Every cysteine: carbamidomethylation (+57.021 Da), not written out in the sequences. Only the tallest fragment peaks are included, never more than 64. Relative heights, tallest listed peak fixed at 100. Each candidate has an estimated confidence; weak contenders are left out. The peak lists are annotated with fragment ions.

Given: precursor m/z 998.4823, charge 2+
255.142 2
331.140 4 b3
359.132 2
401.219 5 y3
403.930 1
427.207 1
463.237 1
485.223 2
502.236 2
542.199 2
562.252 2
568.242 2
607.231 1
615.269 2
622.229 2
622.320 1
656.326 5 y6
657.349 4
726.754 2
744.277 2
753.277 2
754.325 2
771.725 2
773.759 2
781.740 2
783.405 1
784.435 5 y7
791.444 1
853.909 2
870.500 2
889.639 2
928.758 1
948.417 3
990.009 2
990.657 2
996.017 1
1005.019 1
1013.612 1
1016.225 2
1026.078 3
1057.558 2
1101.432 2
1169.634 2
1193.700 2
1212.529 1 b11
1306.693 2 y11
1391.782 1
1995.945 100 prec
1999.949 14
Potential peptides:
1) AMQAGACDFFIKPASPER (prob. 0.90)
Modifications: only the fixed ones
Error: +7.9 ppm
Intensity explained: 59%
Bonds covered: 5 of 17
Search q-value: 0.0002
Protein's organism: Caulobacter vibrioides
Residues the ladder does not order: A1-Q3, A4-C7, D8-I11, P13-S15, P16-R18

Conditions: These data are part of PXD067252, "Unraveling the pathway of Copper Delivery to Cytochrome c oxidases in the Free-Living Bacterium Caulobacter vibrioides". Sample from Caulobacter vibrioides NA1000. Sample conditions: strain: NA1000; material: whole cells. Cleavage enzyme: trypsin. Acquisition instrument: timsTOF Pro.